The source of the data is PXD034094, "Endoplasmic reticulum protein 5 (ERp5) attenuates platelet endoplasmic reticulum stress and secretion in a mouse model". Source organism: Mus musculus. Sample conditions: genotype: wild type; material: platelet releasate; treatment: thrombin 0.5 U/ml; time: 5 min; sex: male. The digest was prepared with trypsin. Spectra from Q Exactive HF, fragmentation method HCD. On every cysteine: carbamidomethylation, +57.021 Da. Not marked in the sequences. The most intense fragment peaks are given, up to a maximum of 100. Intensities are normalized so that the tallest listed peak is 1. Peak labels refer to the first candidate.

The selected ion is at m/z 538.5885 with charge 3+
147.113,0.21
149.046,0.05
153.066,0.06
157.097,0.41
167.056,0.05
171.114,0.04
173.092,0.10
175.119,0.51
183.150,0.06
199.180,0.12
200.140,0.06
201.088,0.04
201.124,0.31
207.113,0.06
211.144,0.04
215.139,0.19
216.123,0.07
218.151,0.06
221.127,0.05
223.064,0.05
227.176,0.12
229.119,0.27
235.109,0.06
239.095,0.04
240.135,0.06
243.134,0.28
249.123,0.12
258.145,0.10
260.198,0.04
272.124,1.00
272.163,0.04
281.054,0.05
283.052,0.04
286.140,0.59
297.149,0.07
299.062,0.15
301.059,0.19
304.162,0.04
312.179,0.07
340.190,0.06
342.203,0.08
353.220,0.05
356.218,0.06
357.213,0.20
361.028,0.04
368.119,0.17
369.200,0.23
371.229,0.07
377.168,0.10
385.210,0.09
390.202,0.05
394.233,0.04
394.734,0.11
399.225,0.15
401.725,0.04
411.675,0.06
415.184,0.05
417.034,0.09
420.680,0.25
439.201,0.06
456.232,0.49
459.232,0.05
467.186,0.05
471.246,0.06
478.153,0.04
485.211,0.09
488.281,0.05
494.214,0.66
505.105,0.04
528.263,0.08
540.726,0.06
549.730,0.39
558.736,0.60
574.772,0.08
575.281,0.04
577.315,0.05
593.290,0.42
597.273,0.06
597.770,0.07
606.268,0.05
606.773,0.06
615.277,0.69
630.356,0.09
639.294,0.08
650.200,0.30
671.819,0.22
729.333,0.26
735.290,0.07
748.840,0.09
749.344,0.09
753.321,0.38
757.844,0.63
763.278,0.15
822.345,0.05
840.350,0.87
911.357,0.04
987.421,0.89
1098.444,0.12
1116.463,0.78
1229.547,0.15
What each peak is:
mz,ion
175.119,y1+ +R
312.179,y2+ +H
369.200,y3+ +G
456.232,y4+ +S
593.290,y5+ +H
297.149,y5++
753.321,y6+ +C
377.168,y6++
840.350,y7+ +S
420.680,y7++
987.421,y8+ +F
494.214,y8++
1116.463,y9+ +E
558.736,y9++
1229.547,y10+ +L
615.277,y10++
671.819,y11++ +L
729.333,y12++ +D
757.844,y13++ +G
157.097,b2+ +VG
272.124,b3+ +D
385.210,b4+ +L
439.201,y4-NH3+
575.281,y5-H2O+
822.345,y7-H2O+
411.675,y7-H2O++
485.211,y8-H2O++
1098.444,y9-H2O+
549.730,y9-H2O++
606.268,y10-H2O++
748.840,y13-H2O++
357.213,a4+
199.180,int(LL-CO)
201.124,int(DL-CO)
207.113,int(FS-CO)
215.139,int(LE-CO)
227.176,int(LL)
229.119,int(DL)
235.109,int(FS)
243.134,int(LE)
286.140,int(GDL)
342.203,int(DLL)
356.218,int(LLE)
390.202,int(LEF)
399.225,int(GDLL)
471.246,int(DLLE)
606.773,y10-H2O++ isotope
749.344,y13-H2O++ isotope
Assignment: VGDLLEFSCHSGHR (prob. 0.99)
Modifications: only the fixed ones
Formula: C68H104N22O22S
Calculated monoisotopic mass: 1612.7416 Da
Precursor error: +1.3 ppm
Matched intensity: 78%
Backbone bonds with an ion: 13 of 13
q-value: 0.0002
Protein match: Complement factor H (Cfh, P06909)
Position in protein: 589-602
Measured neutral mass: 1612.744 Da